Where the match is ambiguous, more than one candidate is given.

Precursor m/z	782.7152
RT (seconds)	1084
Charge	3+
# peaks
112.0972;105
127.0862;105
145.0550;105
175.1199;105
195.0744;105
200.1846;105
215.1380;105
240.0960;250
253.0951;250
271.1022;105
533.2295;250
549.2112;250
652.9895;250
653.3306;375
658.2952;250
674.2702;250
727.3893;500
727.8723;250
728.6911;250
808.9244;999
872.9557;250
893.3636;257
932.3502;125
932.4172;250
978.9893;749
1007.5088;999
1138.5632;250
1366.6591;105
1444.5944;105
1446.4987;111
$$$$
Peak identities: y1 (175.12), y13^2 (727.39), y14^2 (808.92), y15^2 (872.96), y17^2 (978.99), y18^2 (1007.51), b9 (893.36)
Ranked matches:
- GSTSGPDQYPVDVTPDNIATRR, probable
Molecular formula: C98H156N30O37; Precursor error: -0.4 ppm; Explained intensity: 47%; Observed mass: 2345.124 Da; Residues whose order the peaks leave open: G1-S4, P6-D7, P10-R21

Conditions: Sample conditions: organism: Schwanniomyces etchellsii; strain: CECT 11406; material: yeast cells. Protease used: trypsin. Acquired on TripleTOF 6600+.